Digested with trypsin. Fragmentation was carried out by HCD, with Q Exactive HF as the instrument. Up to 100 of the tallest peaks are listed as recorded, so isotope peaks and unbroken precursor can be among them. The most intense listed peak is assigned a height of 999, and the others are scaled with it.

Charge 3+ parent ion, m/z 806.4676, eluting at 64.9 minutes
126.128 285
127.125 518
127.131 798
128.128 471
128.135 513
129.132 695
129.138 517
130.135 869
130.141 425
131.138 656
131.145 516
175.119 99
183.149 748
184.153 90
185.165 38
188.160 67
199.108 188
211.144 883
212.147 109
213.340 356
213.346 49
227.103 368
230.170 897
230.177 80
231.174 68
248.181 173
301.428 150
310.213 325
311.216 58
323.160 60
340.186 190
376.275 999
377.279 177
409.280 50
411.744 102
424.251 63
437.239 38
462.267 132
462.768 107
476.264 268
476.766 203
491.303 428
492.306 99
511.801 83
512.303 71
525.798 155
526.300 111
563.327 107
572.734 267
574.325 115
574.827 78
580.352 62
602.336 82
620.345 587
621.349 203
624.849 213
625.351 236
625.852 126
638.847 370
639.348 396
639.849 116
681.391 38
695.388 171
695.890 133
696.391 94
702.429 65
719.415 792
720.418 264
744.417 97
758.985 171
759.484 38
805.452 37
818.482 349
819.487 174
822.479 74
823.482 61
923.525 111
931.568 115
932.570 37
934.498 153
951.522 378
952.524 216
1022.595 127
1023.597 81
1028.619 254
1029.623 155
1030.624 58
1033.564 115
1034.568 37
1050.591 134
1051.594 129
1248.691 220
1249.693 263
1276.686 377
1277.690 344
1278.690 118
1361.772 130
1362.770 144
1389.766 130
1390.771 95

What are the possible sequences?
[TMT6plex]-GHRIEEVPELPLVVEDK[TMT6plex] [99%]

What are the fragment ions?
mz,ion
376.275,y1
491.303,y2
620.345,y3
719.415,y4
818.482,y5
931.568,y6
1028.619,y7
424.251,b2
580.352,b3
822.479,b5
411.744,b5²⁺
951.522,b6
476.264,b6²⁺
1050.591,b7
525.798,b7²⁺
574.325,b8²⁺
1276.686,b9
638.847,b9²⁺
1389.766,b10
695.388,b10²⁺
602.336,y3-H2O
563.327,b3-NH3
934.498,b6-NH3
1033.564,b7-NH3
923.525,a6
1022.595,a7
1248.691,a9
1361.772,a10
183.149,internal LP-CO
199.108,internal PE-CO
211.144,internal LP
227.103,internal PE
310.213,internal PLV
340.186,internal PEL
409.280,internal PLVV
437.239,internal PELP
230.170,whole tag
126.128,reporter ion
127.125,reporter ion
127.131,reporter ion
128.128,reporter ion
128.135,reporter ion
129.132,reporter ion
129.138,reporter ion
130.135,reporter ion
130.141,reporter ion
131.138,reporter ion
131.145,reporter ion
184.153,internal LP-CO 13C
212.147,internal LP 13C
231.174,whole tag 13C
311.216,internal PLV 13C
377.279,y1 13C
476.766,b6²⁺ 13C
492.306,y2 13C
526.300,b7²⁺ 13C
574.827,b8²⁺ 13C
621.349,y3 13C
639.348,b9²⁺ 13C
639.849,b9²⁺ 13C2
695.890,b10²⁺ 13C
696.391,b10²⁺ 13C2
720.418,y4 13C
819.487,y5 13C
823.482,b5 13C
932.570,y6 13C
952.524,b6 13C
1023.597,a7 13C
1029.623,y7 13C
1030.624,y7 13C2
1034.568,b7-NH3 13C
1051.594,b7 13C
1249.693,a9 13C
1277.690,b9 13C
1278.690,b9 13C2
1362.770,a10 13C
1390.771,b10 13C